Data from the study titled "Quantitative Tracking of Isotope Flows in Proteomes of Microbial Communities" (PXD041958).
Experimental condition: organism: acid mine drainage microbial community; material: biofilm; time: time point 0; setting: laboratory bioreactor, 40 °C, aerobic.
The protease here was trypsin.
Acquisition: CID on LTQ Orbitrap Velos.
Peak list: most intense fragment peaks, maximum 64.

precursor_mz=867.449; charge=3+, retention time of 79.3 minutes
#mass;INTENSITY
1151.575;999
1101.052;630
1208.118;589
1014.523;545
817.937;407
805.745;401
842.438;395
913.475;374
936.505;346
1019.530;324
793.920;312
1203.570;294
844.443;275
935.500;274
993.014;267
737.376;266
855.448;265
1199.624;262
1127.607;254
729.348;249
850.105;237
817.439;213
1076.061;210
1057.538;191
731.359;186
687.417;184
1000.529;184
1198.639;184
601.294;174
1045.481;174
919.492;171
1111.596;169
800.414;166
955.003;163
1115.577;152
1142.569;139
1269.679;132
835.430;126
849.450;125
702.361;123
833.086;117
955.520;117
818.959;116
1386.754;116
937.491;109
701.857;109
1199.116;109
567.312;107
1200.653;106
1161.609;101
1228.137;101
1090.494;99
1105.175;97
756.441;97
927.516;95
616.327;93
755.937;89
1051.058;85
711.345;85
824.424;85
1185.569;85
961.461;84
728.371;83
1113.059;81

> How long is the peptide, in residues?
24 residues long.

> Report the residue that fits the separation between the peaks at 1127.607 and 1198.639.
The gap amounts to 71.032; the matching residue is alanine (A) at residue mass 71.037.

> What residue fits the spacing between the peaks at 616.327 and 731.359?
Between the peaks lies a gap of 115.032, matching aspartate (D), for which the residue mass is 115.027.

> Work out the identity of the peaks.
y5 = 601.29 | y6 +Q = 729.35 | y7 +L = 842.44 | y8 +A = 913.48 | y9 +T = 1014.52 | y10 +L = 1127.61 | y11 +A = 1198.64 | y12 +A = 1269.68 | y14²⁺ +LK = 755.94 | y17²⁺ +TEE = 935.50 | y18²⁺ +D = 993.01 | y19²⁺ +E = 1057.54 | y20²⁺ +S = 1101.05 | y21²⁺ +T = 1151.58 | y22²⁺ +L = 1208.12 | y22³⁺ = 805.75 | b6 = 616.33 | b7 +D = 731.36 | b10 +TEE = 1090.49 | b11 +L = 1203.57 | b13²⁺ +KA = 701.86 | b14²⁺ +A = 737.38 | b15²⁺ +L = 793.92 | b16²⁺ +T = 844.44 | b18²⁺ +AL = 936.51 | b19²⁺ +Q = 1000.53 | b20²⁺ +T = 1051.06 | b21²⁺ +E = 1115.58 | y6-H2O = 711.35 | y7-H2O = 824.42 | y21-H2O²⁺ = 1142.57 | y22-H2O²⁺ = 1199.12 | b11-H2O = 1185.57 | b14-H2O²⁺ = 728.37 | b16-H2O²⁺ = 835.43 | b13²⁺ 13C = 702.36 | y14²⁺ 13C = 756.44 | y22-H2O²⁺ 13C = 1199.62

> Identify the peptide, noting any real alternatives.
GKLTSEDTEELKAALTALQTESHK
ID confidence: near certain, 99%